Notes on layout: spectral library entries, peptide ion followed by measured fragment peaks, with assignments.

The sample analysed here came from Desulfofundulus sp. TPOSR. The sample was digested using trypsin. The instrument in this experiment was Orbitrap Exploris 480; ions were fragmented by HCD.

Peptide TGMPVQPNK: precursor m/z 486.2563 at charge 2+
101.072 3 imm Q
102.056 5
104.053 46 imm M
104.062 2
110.072 5
112.077 2
129.103 23 y1-H2O
130.087 11 y1-NH3
131.082 3 a2
133.062 8
136.076 3
141.067 3 b2-H2O
147.114 6 y1
155.081 2
157.098 5
159.078 11 b2
159.092 2
167.083 5
169.135 5
175.106 12
175.125 2
184.110 2
185.093 9
195.077 2
197.131 4
199.182 17
203.103 12
212.104 7
213.088 36
214.122 2
216.100 3
218.153 2
227.176 2
230.115 100
244.096 2
244.130 2 y2-NH3
244.167 2
268.094 3
270.111 2
274.189 2
282.110 2
284.163 4
300.120 7
310.104 10
312.157 14
318.131 7
325.189 9 int. PVQ
326.147 3
327.131 4
328.116 11
341.185 2 y3-NH3
341.699 21 y6^2
343.202 4
344.159 6
358.211 24 y3
381.177 3
399.193 4
407.219 3 y7^2
409.175 4
413.203 2
416.253 2
426.200 17
427.187 7
432.173 3
468.258 6 y4-H2O
469.244 9 y4-NH3
477.753 4
482.287 5
494.188 2
499.315 5
512.201 2
513.347 2
524.202 5
530.215 6
541.228 7
585.337 3 y5
593.264 4
601.283 3
611.270 6
629.280 13
630.396 3
632.312 2
638.281 5
665.371 2 y6-NH3
682.392 48 y6
689.336 4
707.301 2
708.292 2
725.315 4
726.297 4
729.338 2
731.423 3
743.329 8
746.356 53
753.298 2
755.407 5
813.436 3 y7
844.521 2
859.436 6
870.444 3 y8
Confidence in the match: high

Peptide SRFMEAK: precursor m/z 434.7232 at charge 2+
101.108 2 imm K
102.056 6 imm E
104.053 2 imm M
110.072 5
115.087 2
120.082 1 imm F
129.067 1
129.103 49 y1-H2O
130.051 1
130.087 27 y1-NH3
130.098 2
136.076 1
138.696 1
140.632 1
147.114 36 y1
155.082 4
166.053 1
169.134 3
175.120 4
177.327 1
185.093 2
195.113 1
197.130 2
200.140 7 y2-H2O
201.124 3 y2-NH3
202.083 1
213.124 1
218.151 42 y2
223.631 2
227.116 8 b2-NH3
244.142 5 b2
247.633 4
251.151 3
254.152 4
266.182 1
267.105 2
277.656 1
279.118 2 int. FM
297.642 3
312.154 2
313.692 2
326.151 3 b5^2
329.184 4 y3-H2O
333.179 3
347.193 3 y3
363.220 2 a3
374.183 4 b3-NH3
377.679 2
387.163 3
391.209 5 b3
408.162 2 int. FME
414.247 1
417.202 2
420.260 2
425.713 5 p-H2O^2
431.273 2
440.746 1
466.222 2
484.260 1
488.247 3
494.257 6 a4
505.234 1
522.252 21 b4
539.277 1
542.343 2
594.279 1
599.298 1
607.309 2
617.285 5
621.355 1
623.300 30 a5
625.293 5
634.272 1 b5-NH3
650.308 2
651.295 100 b5
653.374 5
667.326 1
671.388 3
694.339 24 a6
722.333 34 b6
739.355 5
740.341 12
770.456 2
Confidence in the match: high

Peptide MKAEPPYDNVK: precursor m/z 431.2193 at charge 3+
101.072 4
102.056 17 imm E
104.053 11 imm M
106.050 43
106.059 3
110.072 10
117.067 5
120.081 3
129.067 3
129.103 42 y1-H2O
130.087 3 y1-NH3
136.077 8 imm Y
143.119 6
145.061 8
147.114 9 y1
150.060 5
175.120 4
186.125 3
195.116 2
197.130 3
200.141 5
201.088 4
201.125 5
215.141 5
219.135 10
230.078 4
232.138 3
242.151 3
243.134 4
246.182 3 y2
254.154 3
256.140 7
257.654 3
265.146 3
273.157 7
279.144 8 b5^2
308.178 9
312.157 3
313.170 3 b3-H2O
313.663 5
322.176 15
330.169 3
339.166 3
347.206 3
355.716 6
356.210 3
357.182 8
360.227 4 y3
364.719 11
368.232 6
371.194 8
378.717 3
384.190 8
386.243 9
393.143 4
416.719 6 y7^2
422.237 8
426.241 4
428.230 3
436.219 3
437.238 3
454.231 4
460.226 10 b4
469.287 3
475.255 15 y4
490.198 3
496.292 3
497.272 9
499.296 3
502.255 2
513.236 5
514.306 19
515.296 6
524.310 5
539.275 3
556.306 3
557.279 11 b5
589.359 3
594.353 3
607.318 4
612.313 4
615.352 4
618.348 4
625.335 14
626.320 14
638.316 22 y5
643.344 100
683.394 3
711.389 4
717.419 3
728.441 4
735.373 24 y6
738.417 4
749.329 4
756.433 14
757.425 3
765.397 4
774.437 3
808.474 4
832.437 4
Confidence in the match: high

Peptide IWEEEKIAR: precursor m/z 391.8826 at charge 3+
101.072 6
102.056 9 imm E
120.081 100
129.103 60
130.055 3
130.066 17
132.081 13
141.066 5
141.103 38
158.061 16
159.077 37
159.093 55 imm W
169.098 7
169.134 29
170.061 12
175.119 17 y1
176.108 4
177.104 4
187.072 6
187.090 3
197.130 11
203.119 11
216.102 15
217.099 9
221.130 58
228.172 3
231.099 4
235.109 15
240.135 14
241.084 4
244.174 4 y4^2
246.157 26 y2
249.124 4
259.109 4
263.104 28
271.109 4
272.177 14 a2
284.127 4
287.105 5
288.136 12
299.104 6
299.691 6 y5-H2O^2
300.173 4 b2
308.695 5 y5^2
316.131 15
325.227 8
334.142 3
338.693 15
359.241 40 y3
364.156 4
364.211 16 y6-H2O^2
373.218 4 y6^2
377.220 37
383.203 4
385.207 5
394.213 5
419.728 6
428.146 3
428.732 52 y7-H2O^2
437.736 36 y7^2
443.741 3
445.177 3 int. WEE
450.284 7
454.267 10
456.733 3
459.248 3
467.264 23
487.337 22 y4
499.263 6
501.277 9
508.266 15
513.261 4
513.760 6
516.797 15
522.264 68 y8-NH3^2
525.306 3
530.777 79 y8^2
548.288 7
556.317 5
556.816 5
565.324 47
579.335 5
600.843 21
611.307 6
616.381 27 y5
628.380 4
640.341 4
658.361 19
676.380 70
728.410 3
745.423 70 y6
757.426 10
787.410 8
805.421 36
856.449 4 y7-H2O
874.468 44 y7
886.467 18
912.449 7
933.518 30
1032.589 7
Confidence in the match: high